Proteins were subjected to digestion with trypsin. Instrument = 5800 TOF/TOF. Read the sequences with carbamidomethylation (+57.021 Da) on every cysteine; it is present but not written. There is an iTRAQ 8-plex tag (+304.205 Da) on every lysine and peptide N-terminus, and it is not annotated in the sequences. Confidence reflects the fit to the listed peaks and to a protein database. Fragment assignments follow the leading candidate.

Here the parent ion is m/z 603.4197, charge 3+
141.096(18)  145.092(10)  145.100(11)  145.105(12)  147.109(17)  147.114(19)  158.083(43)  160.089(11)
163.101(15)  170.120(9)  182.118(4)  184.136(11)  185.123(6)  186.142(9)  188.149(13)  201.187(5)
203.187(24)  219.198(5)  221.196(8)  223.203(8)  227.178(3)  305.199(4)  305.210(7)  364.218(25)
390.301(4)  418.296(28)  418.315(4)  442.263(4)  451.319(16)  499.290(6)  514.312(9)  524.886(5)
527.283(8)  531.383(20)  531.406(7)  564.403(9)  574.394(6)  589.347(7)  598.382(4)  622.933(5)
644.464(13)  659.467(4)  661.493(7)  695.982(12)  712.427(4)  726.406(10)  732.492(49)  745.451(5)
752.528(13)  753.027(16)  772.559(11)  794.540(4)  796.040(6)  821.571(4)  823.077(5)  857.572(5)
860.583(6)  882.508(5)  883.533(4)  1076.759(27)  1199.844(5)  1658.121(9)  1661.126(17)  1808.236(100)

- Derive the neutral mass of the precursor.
  1807.237 Da, from (m/z − 1.00728) × 3.

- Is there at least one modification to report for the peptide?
  Modifications to report: none.

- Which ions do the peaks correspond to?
  451.319 (y1 +K) | 564.403 (y2 +I) | 732.492 (y4 +PA) | 695.982 (y7^2+ +ILK) | 418.296 (b1 +L) | 531.383 (b2 +I) | 644.464 (b3 +L) | 1076.759 (b4 +K) | 622.933 (b6^2+ +PA) | 574.394 (y5-NH3^2+) | 390.301 (a1) | 305.210 (tag ion)

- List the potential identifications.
  1. LILKPAIK (confidence 99%)

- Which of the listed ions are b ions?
  b1, b2, b3, b4 and b6.

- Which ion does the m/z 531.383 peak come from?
  The ion b2 gives the peak at m/z 531.383; it corresponds to the first 2 residues (LI), charge 1+.

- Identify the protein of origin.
  Microtubule-associated protein 2 (Map2, P20357), residues 1490 to 1497.

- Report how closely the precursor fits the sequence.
  From the calculated m/z, 603.4215, an error of -3.0 ppm follows.